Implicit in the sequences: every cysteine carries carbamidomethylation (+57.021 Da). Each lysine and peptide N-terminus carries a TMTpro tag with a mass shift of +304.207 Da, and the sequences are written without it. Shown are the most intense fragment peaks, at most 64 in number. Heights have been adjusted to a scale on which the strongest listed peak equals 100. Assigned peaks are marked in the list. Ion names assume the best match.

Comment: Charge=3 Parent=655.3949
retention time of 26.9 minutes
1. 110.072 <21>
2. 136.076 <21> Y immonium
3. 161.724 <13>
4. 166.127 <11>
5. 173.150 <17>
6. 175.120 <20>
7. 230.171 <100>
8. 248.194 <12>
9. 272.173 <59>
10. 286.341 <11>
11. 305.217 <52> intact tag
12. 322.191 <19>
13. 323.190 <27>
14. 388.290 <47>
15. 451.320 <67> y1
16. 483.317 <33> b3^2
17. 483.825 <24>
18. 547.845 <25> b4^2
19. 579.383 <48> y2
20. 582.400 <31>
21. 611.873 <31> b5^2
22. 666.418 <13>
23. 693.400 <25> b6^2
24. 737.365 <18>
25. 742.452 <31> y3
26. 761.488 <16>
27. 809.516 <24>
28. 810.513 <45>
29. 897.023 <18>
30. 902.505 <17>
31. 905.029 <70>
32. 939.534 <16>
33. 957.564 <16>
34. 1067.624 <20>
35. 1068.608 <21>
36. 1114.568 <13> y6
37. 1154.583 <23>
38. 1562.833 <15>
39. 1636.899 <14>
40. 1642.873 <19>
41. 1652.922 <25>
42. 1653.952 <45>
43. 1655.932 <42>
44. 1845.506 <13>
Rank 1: KLDEQYQK 0.99
Elemental formula: C70[13C]21H149N15[15N]6O25
Monoisotopic mass: 1963.1560 Da
Error: +3.5 ppm
Intensity explained: 28%
Backbone bonds with an ion: 6 of 7
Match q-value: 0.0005
Measured neutral mass: 1963.163 Da
Order taken from the database: K1-L2

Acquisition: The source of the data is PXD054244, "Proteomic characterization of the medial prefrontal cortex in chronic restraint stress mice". Sample from Mus musculus. Conditions of this sample: material: medial prefrontal cortex. Proteolysis: trypsin. Instrument for these spectra: Orbitrap Fusion Lumos.